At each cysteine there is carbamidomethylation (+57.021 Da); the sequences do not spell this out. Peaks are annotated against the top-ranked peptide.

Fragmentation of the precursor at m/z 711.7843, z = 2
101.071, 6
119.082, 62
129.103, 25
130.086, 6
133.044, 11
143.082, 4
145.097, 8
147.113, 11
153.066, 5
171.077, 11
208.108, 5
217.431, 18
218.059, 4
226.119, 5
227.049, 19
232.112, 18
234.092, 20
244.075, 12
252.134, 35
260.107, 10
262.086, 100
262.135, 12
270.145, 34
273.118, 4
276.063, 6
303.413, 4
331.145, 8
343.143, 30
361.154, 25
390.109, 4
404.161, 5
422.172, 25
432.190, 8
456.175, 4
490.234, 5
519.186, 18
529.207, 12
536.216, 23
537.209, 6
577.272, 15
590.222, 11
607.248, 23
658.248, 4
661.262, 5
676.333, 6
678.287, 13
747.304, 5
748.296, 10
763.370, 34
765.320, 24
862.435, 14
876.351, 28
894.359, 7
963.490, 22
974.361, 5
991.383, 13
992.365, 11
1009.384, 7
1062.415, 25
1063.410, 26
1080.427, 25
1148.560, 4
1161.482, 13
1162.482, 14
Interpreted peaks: y1 +K at 147.113; y3 +CD at 422.172; y4 +N at 536.216; y5 +A at 607.248; y6 +A at 678.287; y7 +S at 765.320; y8 +E at 894.359; y9 +D(-h2o) at 991.383; y10 +A at 1062.415; y11 +V at 1161.482; y12^2+ +C at 661.262; b2 +TC at 262.086; b3 +V at 361.154; b4 +A at 432.190; b5 +D(-h2o) at 529.207; b6 +E at 658.248; y1-H2O at 129.103; y1-NH3 at 130.086; y3-H2O at 404.161; y4-NH3 at 519.186; y5-NH3 at 590.222; y7-H2O at 747.304; y7-NH3 at 748.296; y8-H2O at 876.351; y9-NH3 at 974.361; b2-H2O at 244.075; b3-H2O at 343.143; a2 at 234.092; internal AA at 143.082; internal CV-CO at 232.112; internal CV at 260.107; internal CD at 276.063; internal CVA at 331.145; internal NCD at 390.109; imm. C(cam) at 133.044; y10 isotope at 1063.410; y11 isotope at 1162.482
Ranked matches: {"TCVAD(-h2o)ESAANCDK": "moderate, 80%", "TCVADE(-h2o)SAANCDK": "very weak, 5%"}
These differ only in where the modification sits.
Taxon: Mus musculus

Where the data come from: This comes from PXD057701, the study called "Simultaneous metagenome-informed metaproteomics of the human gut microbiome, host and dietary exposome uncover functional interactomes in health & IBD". Species listed for the study: Homo sapiens and Mus musculus. For digestion, trypsin was used. Peptide fragmentation: HCD.